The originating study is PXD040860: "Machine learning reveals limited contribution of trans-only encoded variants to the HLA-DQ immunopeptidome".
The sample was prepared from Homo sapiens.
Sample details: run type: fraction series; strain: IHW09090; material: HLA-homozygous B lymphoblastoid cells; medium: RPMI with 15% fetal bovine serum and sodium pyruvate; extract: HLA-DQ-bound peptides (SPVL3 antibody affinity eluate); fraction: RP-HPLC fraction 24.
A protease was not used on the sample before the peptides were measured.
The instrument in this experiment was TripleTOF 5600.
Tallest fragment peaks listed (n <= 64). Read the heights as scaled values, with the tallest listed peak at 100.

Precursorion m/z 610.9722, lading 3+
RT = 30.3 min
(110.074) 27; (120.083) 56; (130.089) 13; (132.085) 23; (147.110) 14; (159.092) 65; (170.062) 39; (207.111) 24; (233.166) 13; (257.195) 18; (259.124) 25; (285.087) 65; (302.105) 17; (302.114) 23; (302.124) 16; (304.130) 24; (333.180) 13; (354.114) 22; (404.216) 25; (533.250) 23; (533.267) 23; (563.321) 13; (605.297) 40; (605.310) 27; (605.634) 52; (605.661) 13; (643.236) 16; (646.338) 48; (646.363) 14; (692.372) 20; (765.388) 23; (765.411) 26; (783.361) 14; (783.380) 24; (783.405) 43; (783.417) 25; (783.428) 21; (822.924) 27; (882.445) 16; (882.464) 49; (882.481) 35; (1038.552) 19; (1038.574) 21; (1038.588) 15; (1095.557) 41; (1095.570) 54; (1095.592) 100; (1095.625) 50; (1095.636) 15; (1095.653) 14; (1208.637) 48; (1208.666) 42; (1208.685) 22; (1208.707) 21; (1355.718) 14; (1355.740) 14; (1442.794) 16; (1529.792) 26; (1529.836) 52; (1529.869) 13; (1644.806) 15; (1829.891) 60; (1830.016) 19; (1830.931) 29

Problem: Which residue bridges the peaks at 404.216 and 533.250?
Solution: A gap of 129.034 fits glutamate (E), residue mass 129.043.

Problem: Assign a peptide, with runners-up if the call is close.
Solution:
- WDSSFLGGVVHLEAGEK, 99%

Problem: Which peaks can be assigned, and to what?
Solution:
y1: 147.110
y3: 333.180
y4: 404.216
y5: 533.250
y6: 646.338
y7: 783.405
y8: 882.464
y10: 1038.552
y11: 1095.570
y12: 1208.666
y13: 1355.740
y15: 1529.792
y15²⁺: 765.411
y16: 1644.806
y16²⁺: 822.924
b2: 302.114
y2-NH3: 259.124
y7-H2O: 765.388
precursor-NH3³⁺: 605.297
imm H: 110.074
imm F: 120.083
imm W: 159.092
precursor-NH3³⁺ isotope: 605.634